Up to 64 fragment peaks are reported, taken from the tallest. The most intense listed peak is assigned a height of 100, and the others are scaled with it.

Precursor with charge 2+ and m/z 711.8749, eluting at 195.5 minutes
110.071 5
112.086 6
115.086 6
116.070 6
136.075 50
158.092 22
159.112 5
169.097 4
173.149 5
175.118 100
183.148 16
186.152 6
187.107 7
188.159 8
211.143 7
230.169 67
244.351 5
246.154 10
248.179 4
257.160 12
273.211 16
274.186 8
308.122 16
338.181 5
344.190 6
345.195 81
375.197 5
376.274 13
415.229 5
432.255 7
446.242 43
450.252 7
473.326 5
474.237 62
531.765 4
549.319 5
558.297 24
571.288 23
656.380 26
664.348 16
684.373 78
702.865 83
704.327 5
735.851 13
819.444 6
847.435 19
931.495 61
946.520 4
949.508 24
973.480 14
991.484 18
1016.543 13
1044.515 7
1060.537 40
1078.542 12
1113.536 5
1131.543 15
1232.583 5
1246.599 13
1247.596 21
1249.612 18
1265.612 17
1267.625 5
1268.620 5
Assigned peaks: nothing assigned
Peptide matches: unknown
Measured neutral mass: 1421.735 Da

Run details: The sample was sourced from Chlamydomonas reinhardtii. The sample: method: TMT 6-plex, Q Exactive Plus. Cleaved with trypsin. The method of fragmentation was HCD.